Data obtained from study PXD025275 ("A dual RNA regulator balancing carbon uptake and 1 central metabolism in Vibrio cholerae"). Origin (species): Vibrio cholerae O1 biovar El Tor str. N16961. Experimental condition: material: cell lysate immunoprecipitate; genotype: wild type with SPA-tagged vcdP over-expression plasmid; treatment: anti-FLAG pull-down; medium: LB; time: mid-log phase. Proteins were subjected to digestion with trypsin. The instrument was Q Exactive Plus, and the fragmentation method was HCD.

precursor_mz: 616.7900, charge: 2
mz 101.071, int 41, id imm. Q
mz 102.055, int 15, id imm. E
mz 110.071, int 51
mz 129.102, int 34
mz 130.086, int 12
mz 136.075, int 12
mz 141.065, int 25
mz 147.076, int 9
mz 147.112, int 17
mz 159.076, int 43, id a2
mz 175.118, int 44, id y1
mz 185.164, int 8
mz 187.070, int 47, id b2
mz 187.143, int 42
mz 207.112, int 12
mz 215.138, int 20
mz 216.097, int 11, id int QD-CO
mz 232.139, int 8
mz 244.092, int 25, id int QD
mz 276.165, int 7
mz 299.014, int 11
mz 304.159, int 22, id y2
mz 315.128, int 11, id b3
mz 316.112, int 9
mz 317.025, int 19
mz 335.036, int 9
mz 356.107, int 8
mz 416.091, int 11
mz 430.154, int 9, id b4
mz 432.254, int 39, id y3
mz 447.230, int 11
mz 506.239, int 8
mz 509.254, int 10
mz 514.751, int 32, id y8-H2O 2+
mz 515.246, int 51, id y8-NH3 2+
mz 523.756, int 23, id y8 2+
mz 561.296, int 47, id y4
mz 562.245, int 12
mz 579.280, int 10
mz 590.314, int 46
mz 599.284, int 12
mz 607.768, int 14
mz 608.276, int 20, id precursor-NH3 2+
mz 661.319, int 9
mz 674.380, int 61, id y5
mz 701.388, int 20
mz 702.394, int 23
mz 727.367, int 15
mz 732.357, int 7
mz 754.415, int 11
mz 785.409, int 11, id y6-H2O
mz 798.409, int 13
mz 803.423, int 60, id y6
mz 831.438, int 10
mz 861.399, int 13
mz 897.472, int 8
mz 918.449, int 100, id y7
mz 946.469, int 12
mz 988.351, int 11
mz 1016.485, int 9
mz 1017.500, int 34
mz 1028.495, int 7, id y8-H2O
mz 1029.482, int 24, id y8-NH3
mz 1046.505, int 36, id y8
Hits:
* GEQDELEKER	0.99
Mods: none | Calculated mass: 1231.5681 Da | Explained intensity: 55% | Bonds covered: 8 of 9 | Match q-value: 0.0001 | Taxon: Vibrio cholerae | Residues the ladder does not order: G1-E2